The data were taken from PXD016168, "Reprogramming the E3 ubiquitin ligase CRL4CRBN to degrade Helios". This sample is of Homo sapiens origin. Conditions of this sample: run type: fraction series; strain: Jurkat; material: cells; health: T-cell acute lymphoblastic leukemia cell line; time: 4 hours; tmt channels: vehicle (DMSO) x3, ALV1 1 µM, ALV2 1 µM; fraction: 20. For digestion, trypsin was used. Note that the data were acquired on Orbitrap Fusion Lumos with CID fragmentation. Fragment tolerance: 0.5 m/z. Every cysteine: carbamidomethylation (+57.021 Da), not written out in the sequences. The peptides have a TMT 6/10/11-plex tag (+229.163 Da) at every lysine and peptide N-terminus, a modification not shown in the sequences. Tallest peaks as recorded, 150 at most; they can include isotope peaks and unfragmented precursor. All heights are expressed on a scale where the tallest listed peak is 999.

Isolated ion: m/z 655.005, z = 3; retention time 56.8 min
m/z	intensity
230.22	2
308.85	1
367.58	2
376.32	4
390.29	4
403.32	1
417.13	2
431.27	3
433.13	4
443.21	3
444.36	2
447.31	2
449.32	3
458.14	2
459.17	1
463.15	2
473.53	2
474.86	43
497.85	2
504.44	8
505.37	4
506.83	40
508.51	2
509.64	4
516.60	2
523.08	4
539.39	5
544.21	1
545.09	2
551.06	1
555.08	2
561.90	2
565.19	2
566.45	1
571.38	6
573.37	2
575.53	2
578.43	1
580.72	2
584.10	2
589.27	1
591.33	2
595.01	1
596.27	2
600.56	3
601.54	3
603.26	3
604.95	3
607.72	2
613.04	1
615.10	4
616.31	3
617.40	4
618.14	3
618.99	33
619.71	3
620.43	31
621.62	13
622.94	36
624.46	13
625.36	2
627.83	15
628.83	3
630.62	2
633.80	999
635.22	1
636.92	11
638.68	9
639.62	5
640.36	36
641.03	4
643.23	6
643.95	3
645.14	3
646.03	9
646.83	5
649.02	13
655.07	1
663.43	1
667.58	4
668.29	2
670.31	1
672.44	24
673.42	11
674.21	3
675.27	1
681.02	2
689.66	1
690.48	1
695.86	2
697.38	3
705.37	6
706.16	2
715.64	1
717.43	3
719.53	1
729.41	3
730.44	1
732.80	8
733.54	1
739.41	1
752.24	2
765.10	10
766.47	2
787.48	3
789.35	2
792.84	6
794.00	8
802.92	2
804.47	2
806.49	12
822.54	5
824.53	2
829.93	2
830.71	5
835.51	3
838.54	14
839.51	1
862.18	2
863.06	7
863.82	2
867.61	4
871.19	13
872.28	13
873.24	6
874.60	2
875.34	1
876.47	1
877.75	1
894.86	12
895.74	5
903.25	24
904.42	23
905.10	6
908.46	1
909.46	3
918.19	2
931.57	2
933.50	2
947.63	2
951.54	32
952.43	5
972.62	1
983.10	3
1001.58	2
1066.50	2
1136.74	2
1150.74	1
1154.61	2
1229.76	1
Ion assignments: y5 620.43; y8 +ESD 951.54; b4 2+ 506.83; b7 2+ +ESD 672.44; y5 M+1 621.62; y8 M+1 952.43
Possible sequences: {"M(ox)KYDESDNAFIR": "probable, 90%"}
Modified residues: oxidation on M1
Chemical formula: C80[13C]8H137N19[15N]2O27S
Share of listed intensity explained: 8%
Bonds covered: 2 of 11
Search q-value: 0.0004
Taxon: Homo sapiens
Order not fixed by the main ion series: M1-D4, E5-D7, N8-R12